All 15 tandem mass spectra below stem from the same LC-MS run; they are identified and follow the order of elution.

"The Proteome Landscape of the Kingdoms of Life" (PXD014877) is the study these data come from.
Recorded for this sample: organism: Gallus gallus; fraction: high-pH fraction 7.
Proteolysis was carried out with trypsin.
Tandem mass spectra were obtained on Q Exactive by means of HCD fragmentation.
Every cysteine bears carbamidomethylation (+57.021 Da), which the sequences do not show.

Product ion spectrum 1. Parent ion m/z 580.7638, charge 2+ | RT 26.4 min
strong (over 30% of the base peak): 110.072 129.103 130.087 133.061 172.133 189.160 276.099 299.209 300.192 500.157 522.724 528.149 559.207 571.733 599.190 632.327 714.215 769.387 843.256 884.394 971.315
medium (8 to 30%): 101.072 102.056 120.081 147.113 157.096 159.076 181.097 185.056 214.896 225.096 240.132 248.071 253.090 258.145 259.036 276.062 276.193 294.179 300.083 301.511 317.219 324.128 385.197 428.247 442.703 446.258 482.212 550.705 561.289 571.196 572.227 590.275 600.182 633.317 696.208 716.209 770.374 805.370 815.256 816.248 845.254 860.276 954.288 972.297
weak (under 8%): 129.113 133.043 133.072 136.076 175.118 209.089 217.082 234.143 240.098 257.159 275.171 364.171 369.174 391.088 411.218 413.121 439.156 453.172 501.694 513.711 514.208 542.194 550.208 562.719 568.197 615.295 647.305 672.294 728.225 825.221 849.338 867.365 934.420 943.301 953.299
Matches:
1. EPEGTSHEFK (0.90)
Fragment ions:
ion	m/z
a1	102.06
imm H	110.07
imm F	120.08
y1-H2O	129.10
y1-NH3	130.09
y1	147.11
b2-H2O	209.09
y2	294.18
b5	514.21
y5	647.31
y7	805.37
b8-H2O	849.34
b8	867.37
y8	934.42

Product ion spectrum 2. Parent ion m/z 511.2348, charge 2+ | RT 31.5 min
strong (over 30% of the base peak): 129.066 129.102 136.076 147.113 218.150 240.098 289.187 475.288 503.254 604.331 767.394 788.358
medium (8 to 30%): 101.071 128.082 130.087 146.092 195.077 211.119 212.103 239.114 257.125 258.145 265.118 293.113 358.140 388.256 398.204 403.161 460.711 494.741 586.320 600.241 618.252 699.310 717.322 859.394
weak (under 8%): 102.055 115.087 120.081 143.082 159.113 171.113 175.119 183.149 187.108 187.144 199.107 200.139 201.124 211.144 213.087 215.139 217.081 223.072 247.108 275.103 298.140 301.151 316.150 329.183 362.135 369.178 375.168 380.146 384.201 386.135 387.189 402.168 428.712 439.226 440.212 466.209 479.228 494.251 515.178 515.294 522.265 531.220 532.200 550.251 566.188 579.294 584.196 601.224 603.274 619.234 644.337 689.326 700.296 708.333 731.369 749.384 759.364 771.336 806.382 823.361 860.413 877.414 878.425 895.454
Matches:
1. TPDEIM(ox)SGR (0.90)
Fragment ions:
ion	m/z
imm E	102.06
a2	171.11
y1	175.12
b2	199.11
y8-CH4SO 2+	428.71
y8 2+	460.71
y4	466.21
y5-CH4SO	515.29
y5	579.29
y6-CH4SO	644.34
y6	708.33
y7-CH4SO	759.36
y7	823.36

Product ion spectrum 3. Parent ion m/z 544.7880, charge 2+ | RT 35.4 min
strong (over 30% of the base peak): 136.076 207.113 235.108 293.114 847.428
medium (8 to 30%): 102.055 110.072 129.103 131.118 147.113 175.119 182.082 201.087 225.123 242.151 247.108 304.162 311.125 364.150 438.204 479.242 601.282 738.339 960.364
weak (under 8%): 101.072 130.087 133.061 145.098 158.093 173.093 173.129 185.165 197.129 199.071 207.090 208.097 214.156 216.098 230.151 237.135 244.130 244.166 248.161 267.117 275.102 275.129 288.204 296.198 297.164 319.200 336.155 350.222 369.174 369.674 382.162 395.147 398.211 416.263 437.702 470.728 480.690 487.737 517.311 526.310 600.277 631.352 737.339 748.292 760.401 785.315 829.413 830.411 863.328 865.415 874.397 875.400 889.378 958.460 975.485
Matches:
1. LQSENTQIR (0.99)
Fragment ions:
ion	m/z
imm Q	101.07
imm E	102.06
y1-NH3	158.09
y1	175.12
a2	214.16
b2-NH3	225.12
b2	242.15
y2	288.20
y3	416.26
y8-H2O 2+	479.24
y4	517.31
y5	631.35
y6	760.40
y7-H2O	829.41
y7	847.43
y8-NH3	958.46
y8	975.49

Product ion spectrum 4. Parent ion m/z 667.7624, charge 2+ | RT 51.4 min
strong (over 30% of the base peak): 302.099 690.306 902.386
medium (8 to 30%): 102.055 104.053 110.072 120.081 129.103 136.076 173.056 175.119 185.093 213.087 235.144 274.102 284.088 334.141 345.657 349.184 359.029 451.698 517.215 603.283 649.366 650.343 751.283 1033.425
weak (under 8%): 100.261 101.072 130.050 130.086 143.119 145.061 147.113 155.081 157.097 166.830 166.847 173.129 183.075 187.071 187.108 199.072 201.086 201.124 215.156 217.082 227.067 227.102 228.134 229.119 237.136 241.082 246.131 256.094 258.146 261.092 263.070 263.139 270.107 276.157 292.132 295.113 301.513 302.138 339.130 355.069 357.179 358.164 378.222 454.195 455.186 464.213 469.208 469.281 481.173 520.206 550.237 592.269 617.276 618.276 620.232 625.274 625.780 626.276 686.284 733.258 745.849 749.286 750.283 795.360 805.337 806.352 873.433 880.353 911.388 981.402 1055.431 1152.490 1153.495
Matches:
1. DGEMPDPEDSSR (0.99)
Fragment ions:
ion	m/z
imm E	102.06
imm M	104.05
a2	145.06
b2	173.06
y1	175.12
internal PD-CO	185.09
internal GE	187.07
internal PD	213.09
internal PE	227.10
internal EM	261.09
a3	274.10
b3-H2O	284.09
b3	302.10
y6 2+	345.66
y3	349.18
y8 2+	451.70
y4	464.21
y9 2+	517.22
y6	690.31
y7	805.34
y8	902.39
y9	1033.43

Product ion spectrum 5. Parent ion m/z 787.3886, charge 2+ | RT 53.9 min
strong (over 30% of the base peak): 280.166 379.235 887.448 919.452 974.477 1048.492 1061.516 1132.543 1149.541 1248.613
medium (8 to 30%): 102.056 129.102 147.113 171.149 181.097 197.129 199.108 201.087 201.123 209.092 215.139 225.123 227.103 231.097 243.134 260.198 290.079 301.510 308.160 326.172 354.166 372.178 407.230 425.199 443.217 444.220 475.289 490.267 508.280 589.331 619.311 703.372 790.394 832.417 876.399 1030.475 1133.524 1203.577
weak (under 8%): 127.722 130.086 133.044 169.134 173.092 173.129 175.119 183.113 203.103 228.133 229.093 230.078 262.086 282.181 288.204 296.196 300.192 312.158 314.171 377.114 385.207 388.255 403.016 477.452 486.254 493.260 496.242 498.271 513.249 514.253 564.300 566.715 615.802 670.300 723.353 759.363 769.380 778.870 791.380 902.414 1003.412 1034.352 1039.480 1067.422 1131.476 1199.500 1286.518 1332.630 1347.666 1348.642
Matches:
1. EPVVTESENNSQIK (0.99)
Fragment ions:
ion	m/z
a1	102.06
y1-H2O	129.10
y1-NH3	130.09
y1	147.11
internal PV-CO	169.13
internal VT-CO	173.13
internal VT-H2O	183.11
internal PV	197.13
a2	199.11
internal VT	201.12
internal TE-CO	203.10
b2-H2O	209.09
b2	227.10
internal NN	229.09
internal TE	231.10
y2	260.20
internal VVT-H2O	282.18
internal PVV	296.20
internal VVT	300.19
b3-H2O	308.16
b3	326.17
y3	388.26
b4-H2O	407.23
y4	475.29
b5-H2O	508.28
y5	589.33
y11-H2O 2+	615.80
y6	703.37
p-NH3 2+	778.87
y7	832.42
y8-NH3	902.41
y8	919.45
y9-H2O	1030.48
y9	1048.49
y10	1149.54
y11	1248.61
y12	1347.67

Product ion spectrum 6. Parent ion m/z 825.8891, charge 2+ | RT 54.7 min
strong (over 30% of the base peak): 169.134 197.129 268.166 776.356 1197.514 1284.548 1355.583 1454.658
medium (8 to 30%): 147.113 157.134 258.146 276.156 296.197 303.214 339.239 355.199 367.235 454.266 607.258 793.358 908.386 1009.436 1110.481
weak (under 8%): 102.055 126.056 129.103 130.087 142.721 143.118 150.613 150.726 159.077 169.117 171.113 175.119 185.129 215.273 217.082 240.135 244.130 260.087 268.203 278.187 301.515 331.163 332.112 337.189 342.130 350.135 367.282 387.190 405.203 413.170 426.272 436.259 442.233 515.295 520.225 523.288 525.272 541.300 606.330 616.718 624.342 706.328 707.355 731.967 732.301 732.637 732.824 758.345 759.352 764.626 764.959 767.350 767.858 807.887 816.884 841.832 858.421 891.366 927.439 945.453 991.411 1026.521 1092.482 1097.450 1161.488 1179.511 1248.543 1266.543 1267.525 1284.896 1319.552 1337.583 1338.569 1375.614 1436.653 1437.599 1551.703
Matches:
1. VPVASSTTDSVSDEEK (0.99)
Fragment ions:
ion	m/z
imm E	102.06
y1-H2O	129.10
y1-NH3	130.09
internal VA-CO	143.12
y1	147.11
internal AS	159.08
a2	169.13
internal VA	171.11
b2	197.13
internal TD	217.08
y2-H2O	258.15
internal PVA	268.17
a3	268.20
y2	276.16
b3-H2O	278.19
b3	296.20
internal SDE	332.11
a4	339.24
internal PVAS	355.20
b4	367.24
y3-H2O	387.19
y3	405.20
a5	426.27
b5-H2O	436.26
internal PVASS	442.23
b5	454.27
y4	520.23
b6-H2O	523.29
b6	541.30
y5	607.26
b7-H2O	624.34
y6	706.33
y15-H2O 2+	767.35
y15-H2O 2+ M+1	767.86
y15 2+	776.36
y7	793.36
p-H2O 2+	816.88
b9	858.42
y8-NH3	891.37
y8	908.39
b10-H2O	927.44
b10	945.45
y9	1009.44
b11-H2O	1026.52
y10	1110.48
y11-H2O	1179.51
y11	1197.51
y12-H2O	1266.54
y12-NH3	1267.53
y12	1284.55
y13-H2O	1337.58
y13	1355.58
b14	1375.61
y14-H2O	1436.65
y14	1454.66
y15	1551.70

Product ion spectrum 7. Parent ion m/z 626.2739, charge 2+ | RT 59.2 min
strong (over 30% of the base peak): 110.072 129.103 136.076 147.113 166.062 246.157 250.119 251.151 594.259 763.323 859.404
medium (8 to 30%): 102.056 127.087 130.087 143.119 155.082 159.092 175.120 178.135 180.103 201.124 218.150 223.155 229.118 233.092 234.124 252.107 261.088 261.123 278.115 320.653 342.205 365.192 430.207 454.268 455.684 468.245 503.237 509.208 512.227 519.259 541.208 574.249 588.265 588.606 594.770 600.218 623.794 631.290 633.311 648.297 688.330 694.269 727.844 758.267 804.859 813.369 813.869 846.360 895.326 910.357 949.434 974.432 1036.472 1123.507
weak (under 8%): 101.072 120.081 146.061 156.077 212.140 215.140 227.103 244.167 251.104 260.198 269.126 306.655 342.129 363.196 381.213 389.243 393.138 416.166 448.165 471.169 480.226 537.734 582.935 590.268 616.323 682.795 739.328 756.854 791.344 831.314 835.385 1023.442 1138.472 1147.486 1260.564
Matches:
1. NYDPEDEELK (0.98)
Fragment ions:
ion	m/z
imm E	102.06
y1-H2O	129.10
y1-NH3	130.09
imm Y	136.08
y1	147.11
a2	250.12
y2	260.20
b2-NH3	261.09
b2	278.12
internal DPE	342.13
y3	389.24
b3	393.14
y7 2+	430.21
internal PEDEE	600.22
y5	633.31
y7	859.40
y8	974.43

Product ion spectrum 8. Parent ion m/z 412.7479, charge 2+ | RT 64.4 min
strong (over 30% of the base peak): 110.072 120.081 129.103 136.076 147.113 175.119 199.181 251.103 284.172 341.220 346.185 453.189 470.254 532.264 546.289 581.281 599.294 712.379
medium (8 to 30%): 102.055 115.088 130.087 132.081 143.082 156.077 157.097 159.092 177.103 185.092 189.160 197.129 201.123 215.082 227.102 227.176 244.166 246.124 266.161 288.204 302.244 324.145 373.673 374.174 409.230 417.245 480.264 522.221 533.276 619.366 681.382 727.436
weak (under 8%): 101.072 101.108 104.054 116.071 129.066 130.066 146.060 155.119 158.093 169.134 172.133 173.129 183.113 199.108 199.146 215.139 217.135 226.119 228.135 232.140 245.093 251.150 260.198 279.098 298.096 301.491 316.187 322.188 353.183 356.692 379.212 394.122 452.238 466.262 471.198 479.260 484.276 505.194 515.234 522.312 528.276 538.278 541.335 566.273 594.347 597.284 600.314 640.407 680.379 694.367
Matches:
1. PSVSLPPK (0.90)
Fragment ions:
ion	m/z
imm K	101.11
y1-H2O	129.10
y1-NH3	130.09
y1	147.11
a2	157.10
b2	185.09
y2	244.17
y3	341.22
b4-H2O	353.18
b5-H2O	466.26
b5	484.28
y5	541.34
y6	640.41
y7	727.44

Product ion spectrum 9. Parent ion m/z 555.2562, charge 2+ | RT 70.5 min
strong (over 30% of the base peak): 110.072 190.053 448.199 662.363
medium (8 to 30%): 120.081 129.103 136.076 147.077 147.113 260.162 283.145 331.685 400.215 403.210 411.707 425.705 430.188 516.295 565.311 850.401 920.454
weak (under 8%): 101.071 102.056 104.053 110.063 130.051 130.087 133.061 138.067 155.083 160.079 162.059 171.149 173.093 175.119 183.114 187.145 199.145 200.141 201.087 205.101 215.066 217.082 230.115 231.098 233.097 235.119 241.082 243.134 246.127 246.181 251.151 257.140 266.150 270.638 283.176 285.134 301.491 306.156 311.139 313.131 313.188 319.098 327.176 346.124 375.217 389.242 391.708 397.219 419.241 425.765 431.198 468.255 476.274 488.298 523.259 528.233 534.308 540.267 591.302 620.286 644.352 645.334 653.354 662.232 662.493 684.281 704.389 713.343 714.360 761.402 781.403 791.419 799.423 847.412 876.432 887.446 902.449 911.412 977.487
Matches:
1. (ac)-M(ox)ESLDTEVK (0.90)
Fragment ions:
ion	m/z
imm E	102.06
imm M	104.05
y1-H2O	129.10
y1-NH3	130.09
y1	147.11
a1	162.06
b1	190.05
y2	246.18
b2	319.10
y4	476.27
p-CH4SO 2+	523.26
y5	591.30
y6	704.39
y7	791.42
y8-H2O	902.45
y8	920.45

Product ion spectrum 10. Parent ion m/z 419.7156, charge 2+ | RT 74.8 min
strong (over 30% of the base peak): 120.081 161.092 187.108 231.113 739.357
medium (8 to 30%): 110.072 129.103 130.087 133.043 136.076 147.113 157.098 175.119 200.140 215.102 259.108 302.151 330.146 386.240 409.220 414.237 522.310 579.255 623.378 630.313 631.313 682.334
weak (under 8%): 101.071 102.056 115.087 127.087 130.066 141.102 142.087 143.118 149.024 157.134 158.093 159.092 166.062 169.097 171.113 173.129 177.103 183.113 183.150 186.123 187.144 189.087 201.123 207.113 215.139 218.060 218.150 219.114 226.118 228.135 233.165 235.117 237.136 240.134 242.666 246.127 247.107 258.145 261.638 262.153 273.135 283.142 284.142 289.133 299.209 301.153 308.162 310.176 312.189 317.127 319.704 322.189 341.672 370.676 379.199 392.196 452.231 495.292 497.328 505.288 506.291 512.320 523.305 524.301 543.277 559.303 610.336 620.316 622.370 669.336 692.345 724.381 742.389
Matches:
1. VGCLSFR (0.98)
Fragment ions:
ion	m/z
imm F	120.08
a2	129.10
imm C(cam)	133.04
b2	157.10
y1-NH3	158.09
y1	175.12
a3	289.13
b3	317.13
y2	322.19
y5 2+	341.67
y3-NH3	392.20
y3	409.22
y4	522.31
y5	682.33
y6	739.36

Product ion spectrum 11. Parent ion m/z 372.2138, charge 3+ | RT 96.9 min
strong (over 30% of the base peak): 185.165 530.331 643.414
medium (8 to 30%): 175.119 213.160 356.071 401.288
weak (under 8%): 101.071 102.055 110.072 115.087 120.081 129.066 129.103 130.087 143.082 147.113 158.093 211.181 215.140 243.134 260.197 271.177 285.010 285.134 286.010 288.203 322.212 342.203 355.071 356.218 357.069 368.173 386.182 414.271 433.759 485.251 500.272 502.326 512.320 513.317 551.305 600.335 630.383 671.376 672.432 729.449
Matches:
1. TFHVLQELK (0.90)
Fragment ions:
ion	m/z
imm Q	101.07
imm E	102.06
imm H	110.07
imm F	120.08
y1-H2O	129.10
y1-NH3	130.09
y1	147.11
y2	260.20
b3-H2O	368.17
b3	386.18
y7 2+	433.76
b4	485.25
y4-NH3	500.27
y5	630.38
y6	729.45

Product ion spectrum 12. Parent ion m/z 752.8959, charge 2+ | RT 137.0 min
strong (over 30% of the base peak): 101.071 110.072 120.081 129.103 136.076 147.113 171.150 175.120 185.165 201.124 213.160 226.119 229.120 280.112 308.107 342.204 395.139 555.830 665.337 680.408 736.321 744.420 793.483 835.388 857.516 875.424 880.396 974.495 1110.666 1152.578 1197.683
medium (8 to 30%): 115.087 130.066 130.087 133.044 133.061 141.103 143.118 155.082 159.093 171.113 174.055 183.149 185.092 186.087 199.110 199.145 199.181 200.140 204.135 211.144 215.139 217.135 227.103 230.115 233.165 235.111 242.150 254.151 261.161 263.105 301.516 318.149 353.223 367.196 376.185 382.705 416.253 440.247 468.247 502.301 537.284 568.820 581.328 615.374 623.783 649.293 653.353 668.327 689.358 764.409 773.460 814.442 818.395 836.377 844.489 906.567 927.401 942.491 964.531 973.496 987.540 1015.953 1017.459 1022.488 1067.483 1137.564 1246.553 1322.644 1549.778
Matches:
1. CFSPGVIEIQNIK (0.99)
Fragment ions:
ion	m/z
imm Q	101.07
imm F	120.08
y1-H2O	129.10
y1-NH3	130.09
a1	133.04
y1	147.11
internal PGV	254.15
a2	280.11
b2	308.11
internal VIE	342.20
b3	395.14
y4	502.30
y10 2+	555.83
y5	615.37
y6	744.42
y7	857.52
y10	1110.67
y11	1197.68

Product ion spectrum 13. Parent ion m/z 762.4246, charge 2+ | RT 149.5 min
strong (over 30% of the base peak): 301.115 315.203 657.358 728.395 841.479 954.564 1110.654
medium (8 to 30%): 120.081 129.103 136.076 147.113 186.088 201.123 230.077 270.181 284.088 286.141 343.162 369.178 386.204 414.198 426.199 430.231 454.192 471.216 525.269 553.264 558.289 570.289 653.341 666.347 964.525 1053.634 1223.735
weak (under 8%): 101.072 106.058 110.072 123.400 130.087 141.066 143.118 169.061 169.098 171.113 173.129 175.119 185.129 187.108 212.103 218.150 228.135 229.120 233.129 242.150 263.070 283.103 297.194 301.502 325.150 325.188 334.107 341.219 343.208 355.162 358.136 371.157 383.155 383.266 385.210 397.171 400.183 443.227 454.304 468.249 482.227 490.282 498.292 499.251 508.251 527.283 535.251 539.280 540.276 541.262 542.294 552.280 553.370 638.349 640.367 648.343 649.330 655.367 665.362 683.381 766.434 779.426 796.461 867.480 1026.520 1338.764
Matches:
1. ANDLGVLLAVQDPAK (0.98)
Fragment ions:
ion	m/z
imm Q	101.07
y1-H2O	129.10
y1-NH3	130.09
internal LG-CO	143.12
y1	147.11
b2-NH3	169.06
internal PA	169.10
internal LG	171.11
internal LA	185.13
b2	186.09
y2-NH3	201.12
y2	218.15
internal VQ	228.14
internal DL	229.12
internal ND	230.08
internal LGV	270.18
b3-H2O	283.10
b3-NH3	284.09
internal DLG	286.14
y3-H2O	297.19
b3	301.12
y3	315.20
internal NDL	343.16
internal LGVL	383.27
internal DLGV	385.21
a4	386.20
b4-NH3	397.17
internal NDLG	400.18
b4	414.20
y4	430.23
a5	443.23
b5-NH3	454.19
b5	471.22
y5-H2O	540.28
y5-NH3	541.26
a6	542.29
b6-H2O	552.28
b6-NH3	553.26
y5	558.29
b6	570.29
y6	657.36
b7-H2O	665.36
b7-NH3	666.35
y7	728.40
b8-NH3	779.43
b8	796.46
y8	841.48
y9	954.56
y10	1053.63
y11	1110.65
y12	1223.74
y13	1338.76

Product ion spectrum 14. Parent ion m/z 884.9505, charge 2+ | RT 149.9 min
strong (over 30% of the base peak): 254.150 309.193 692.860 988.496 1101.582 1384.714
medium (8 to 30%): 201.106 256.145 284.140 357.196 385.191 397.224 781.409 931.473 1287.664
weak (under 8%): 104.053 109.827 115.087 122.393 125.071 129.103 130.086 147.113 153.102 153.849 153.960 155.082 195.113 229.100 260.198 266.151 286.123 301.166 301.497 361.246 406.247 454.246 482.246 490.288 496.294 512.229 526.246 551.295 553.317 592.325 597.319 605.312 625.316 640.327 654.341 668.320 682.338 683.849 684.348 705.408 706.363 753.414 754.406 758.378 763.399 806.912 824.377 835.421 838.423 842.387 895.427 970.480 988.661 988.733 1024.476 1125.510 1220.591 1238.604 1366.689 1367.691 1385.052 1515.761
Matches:
1. VGPMPWLGPQTDETIK (0.99)
Fragment ions:
ion	m/z
imm M	104.05
a2	129.10
y1-NH3	130.09
y1	147.11
internal GP	155.08
internal PM-CO	201.11
internal PM	229.10
b3	254.15
internal PW-CO	256.15
y2	260.20
internal PW	284.14
internal GPM	286.12
a4	357.20
y3	361.25
b4	385.19
internal PWL	397.22
a5	454.25
b5	482.25
y4	490.29
y10 2+	551.30
y5	605.31
internal PMPWL	625.32
a6	640.33
b6	668.32
internal PMPWLG	682.34
y12-H2O 2+	683.85
y12-NH3 2+	684.35
y12 2+	692.86
y6	706.36
a7	753.41
y13 2+	758.38
b7-H2O	763.40
b7	781.41
y14 2+	806.91
y15 2+	835.42
b8	838.42
y8	931.47
y9-H2O	970.48
y9	988.50
y10	1101.58
y11	1287.66
y12-NH3	1367.69
y12	1384.71
y13	1515.76

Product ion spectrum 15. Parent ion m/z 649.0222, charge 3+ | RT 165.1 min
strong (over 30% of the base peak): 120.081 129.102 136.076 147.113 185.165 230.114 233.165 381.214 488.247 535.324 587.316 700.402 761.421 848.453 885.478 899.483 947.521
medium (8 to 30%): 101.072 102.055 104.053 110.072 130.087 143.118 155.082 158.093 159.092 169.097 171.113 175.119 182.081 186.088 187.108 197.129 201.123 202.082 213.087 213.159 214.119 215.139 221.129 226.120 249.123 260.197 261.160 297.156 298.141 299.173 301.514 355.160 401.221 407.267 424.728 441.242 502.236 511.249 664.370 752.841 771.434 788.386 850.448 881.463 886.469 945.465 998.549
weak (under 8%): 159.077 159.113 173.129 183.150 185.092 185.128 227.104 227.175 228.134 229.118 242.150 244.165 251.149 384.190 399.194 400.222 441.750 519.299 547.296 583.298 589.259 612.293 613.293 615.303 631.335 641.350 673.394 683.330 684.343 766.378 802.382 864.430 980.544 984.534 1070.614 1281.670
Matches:
1. VLGQLTETGVVSPEQFIK (0.90)
Fragment ions:
ion	m/z
imm Q	101.07
imm E	102.06
imm F	120.08
y1-H2O	129.10
y1-NH3	130.09
y1	147.11
a2	185.17
b2	213.16
y2	260.20
internal LGQ	299.17
internal PEQ	355.16
y6 2+	381.21
internal GQLT	400.22
y3	407.27
y7 2+	424.73
y4	535.32
y5	664.37
y6	761.42
y7	848.45
b9	899.48
y8	947.52
b10-H2O	980.54
b10	998.55